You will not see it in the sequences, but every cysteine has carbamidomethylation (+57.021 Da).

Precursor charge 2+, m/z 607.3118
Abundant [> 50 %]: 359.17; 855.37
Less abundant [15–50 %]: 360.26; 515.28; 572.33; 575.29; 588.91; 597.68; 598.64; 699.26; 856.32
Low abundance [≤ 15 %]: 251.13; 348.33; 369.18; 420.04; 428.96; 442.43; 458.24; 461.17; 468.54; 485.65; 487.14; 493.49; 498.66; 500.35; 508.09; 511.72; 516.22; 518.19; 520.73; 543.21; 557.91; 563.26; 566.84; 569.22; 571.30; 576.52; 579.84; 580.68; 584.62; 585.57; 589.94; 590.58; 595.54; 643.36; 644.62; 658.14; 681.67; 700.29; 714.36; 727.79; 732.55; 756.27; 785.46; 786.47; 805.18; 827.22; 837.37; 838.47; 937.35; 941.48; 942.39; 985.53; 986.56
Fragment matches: 359.17 is y3 +PSR; 458.24 is y4 +V; 515.28 is y5 +G; 643.36 is y6 +Q; 714.36 is y7 +A; 785.46 is y8 +A; 985.53 is y10 +AE; 493.49 is y10 2+; 500.35 is b5; 571.30 is b6 +A; 699.26 is b7 +Q; 756.27 is b8 +G; 855.37 is b9 +V; 837.37 is b9-H2O; 543.21 is a6; 360.26 is y3 isotope; 516.22 is y5 isotope; 700.29 is b7 isotope; 786.47 is y8 isotope; 856.32 is b9 isotope
Proposed sequence: LDAEAAQGVPSR (99%)
Modified residues: none
Elemental formula: C50H84N16O19
Monoisotopic mass: 1212.6099 Da
Precursor error: -0.7 ppm
Share of listed intensity explained: 53%
Cleavages seen: 7 of 11
Protein match: Glycosyltransferase (KP509_26G062800, A0A8T2RLB1)
Protein positions: 354-365
Taxon: Ceratopteris richardii
Neutral mass: 1212.609 Da

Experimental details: The specimen is from Ceratopteris richardii. Peptides were generated by digestion with trypsin. Recorded on Orbitrap Fusion. Low-resolution MS/MS; allow 0.5 m/z on fragment masses.